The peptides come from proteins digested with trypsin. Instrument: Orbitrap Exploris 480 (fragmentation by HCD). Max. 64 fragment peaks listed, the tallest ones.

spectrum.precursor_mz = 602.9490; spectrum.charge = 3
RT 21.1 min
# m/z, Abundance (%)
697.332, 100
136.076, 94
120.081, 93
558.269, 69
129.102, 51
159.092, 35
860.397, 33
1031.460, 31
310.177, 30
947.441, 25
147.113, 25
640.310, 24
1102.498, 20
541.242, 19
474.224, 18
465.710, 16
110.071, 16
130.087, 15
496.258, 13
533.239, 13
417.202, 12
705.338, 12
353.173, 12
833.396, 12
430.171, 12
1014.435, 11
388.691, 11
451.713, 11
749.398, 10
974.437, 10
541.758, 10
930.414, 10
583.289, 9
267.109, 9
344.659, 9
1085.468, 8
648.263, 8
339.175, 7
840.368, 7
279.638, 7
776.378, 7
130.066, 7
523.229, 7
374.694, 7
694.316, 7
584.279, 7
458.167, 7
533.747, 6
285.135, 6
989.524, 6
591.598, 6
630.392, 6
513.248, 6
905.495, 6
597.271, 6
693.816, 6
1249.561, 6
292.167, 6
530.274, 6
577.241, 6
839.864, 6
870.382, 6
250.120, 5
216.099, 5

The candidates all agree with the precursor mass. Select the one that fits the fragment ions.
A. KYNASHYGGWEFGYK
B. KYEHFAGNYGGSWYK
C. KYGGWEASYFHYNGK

B, namely KYEHFAGNYGGSWYK. In terms of matched b and y ions, the counts are 4 for A, 24 for B and 3 for C.

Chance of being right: 0.99
Fragment matches: 110.071: Imm-H; 120.081: Imm-F; 129.102: y1-H2O; 130.087: y1-NH3; 136.076: Imm-Y; 147.113: y1; 159.092: Imm-W; 267.109: internal EH; 279.638: b4²⁺; 285.135: internal HF; 292.167: b2; 310.177: y2; 344.659: b5-NH3²⁺; 353.173: b5²⁺; 388.691: b6²⁺; 417.202: b7²⁺; 430.171: internal YEH; 465.710: b8-NH3²⁺; 474.224: b8²⁺; 496.258: y3; 530.274: a4; 541.242: b4-NH3; 558.269: b4; 577.241: internal YEHF; 583.289: y4; 597.271: precursor-NH3³⁺; 640.310: y5; 693.816: y12²⁺; 694.316: y12²⁺ iso1; 697.332: y6; 705.338: b5; 776.378: b6; 833.396: b7; 839.864: y14²⁺; 840.368: y14²⁺ iso1; 860.397: y7; 930.414: b8-NH3; 947.441: b8; 974.437: y8; 1014.435: y9-NH3; 1031.460: y9; 1085.468: y10-NH3; 1102.498: y10; 1249.561: y11